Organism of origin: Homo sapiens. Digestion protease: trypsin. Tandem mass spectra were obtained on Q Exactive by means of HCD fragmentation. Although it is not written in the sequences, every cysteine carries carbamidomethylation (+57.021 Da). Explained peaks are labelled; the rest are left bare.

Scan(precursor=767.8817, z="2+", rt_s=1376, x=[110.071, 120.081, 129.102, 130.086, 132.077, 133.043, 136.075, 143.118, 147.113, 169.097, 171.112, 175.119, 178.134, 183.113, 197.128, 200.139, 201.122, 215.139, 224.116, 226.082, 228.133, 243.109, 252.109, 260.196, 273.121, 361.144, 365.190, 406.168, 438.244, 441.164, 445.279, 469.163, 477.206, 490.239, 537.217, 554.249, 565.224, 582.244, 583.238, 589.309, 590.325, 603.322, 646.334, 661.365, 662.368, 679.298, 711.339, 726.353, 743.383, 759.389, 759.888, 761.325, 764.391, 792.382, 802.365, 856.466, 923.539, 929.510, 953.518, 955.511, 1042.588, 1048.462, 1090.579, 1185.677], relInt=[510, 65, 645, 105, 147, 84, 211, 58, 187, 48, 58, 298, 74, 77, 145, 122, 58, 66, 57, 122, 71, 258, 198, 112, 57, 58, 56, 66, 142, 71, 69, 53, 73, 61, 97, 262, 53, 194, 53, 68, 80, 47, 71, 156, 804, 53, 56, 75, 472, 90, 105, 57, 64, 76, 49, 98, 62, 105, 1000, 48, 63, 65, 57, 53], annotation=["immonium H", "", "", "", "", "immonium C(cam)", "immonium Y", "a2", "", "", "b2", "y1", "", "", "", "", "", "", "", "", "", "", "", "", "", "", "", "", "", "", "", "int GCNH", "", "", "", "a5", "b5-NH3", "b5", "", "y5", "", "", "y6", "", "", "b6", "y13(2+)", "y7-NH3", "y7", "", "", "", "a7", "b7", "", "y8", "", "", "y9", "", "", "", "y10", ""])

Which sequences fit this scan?
IGCNHPLPGPGPYR, probability 99%

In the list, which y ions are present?
y1, y5, y6, y7, y8, y9, y10 and y13.

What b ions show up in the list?
b2, b5, b6 and b7.

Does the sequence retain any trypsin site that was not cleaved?
It has none.

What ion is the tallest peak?
The signal at m/z 953.518 is annotated y9: the last 9 residues (PLPGPGPYR), charge 1+.